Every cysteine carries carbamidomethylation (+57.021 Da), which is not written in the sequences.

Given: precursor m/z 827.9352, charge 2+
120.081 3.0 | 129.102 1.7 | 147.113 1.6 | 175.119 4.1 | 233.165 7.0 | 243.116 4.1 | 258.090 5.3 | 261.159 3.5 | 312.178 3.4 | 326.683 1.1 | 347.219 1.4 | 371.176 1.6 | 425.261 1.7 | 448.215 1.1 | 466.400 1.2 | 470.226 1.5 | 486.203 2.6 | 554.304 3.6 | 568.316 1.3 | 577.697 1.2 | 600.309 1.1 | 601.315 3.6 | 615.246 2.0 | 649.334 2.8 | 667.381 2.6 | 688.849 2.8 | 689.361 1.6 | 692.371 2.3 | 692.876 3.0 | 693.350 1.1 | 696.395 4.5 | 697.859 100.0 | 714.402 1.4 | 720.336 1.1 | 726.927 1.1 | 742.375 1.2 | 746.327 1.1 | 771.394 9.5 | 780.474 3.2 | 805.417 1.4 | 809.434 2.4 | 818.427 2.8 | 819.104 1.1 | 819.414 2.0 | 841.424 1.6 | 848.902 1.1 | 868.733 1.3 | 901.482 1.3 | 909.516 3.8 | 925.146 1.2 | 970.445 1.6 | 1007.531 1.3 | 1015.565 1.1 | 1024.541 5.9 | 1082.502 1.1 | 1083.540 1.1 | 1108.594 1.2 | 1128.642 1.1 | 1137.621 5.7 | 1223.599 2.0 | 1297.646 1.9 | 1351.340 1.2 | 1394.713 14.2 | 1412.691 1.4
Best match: IFPCLDELLEIHR (confidence 99%)
Modifications: only the fixed ones
Elemental formula: C75H119N19O21S
Precursor error: +0.6 ppm
Share of listed intensity explained: 74%
Bonds covered: 12 of 12
Identified fragments: y1 at 175.119, y2 at 312.178, y3 at 425.261, y4 at 554.304, y5 at 667.381, y6 at 780.474, y7 at 909.516, y8 at 1024.541, y9 at 1137.621, y10 at 1297.646, y10²⁺ at 649.334, y11 at 1394.713, y11²⁺ at 697.859, y12²⁺ at 771.394, b2 at 261.159, y11-H2O²⁺ at 688.849, a2 at 233.165, p-NH3²⁺ at 819.414, int(PC) at 258.090, int(PCL) at 371.176, int(PCLD) at 486.203, int(PCLDE) at 615.246, immonium F at 120.081

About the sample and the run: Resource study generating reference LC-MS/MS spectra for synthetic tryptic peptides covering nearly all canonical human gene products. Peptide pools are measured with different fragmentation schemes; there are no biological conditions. Sample conditions: run type: standard. The fragments were produced by HCD. Source: synthetic peptides.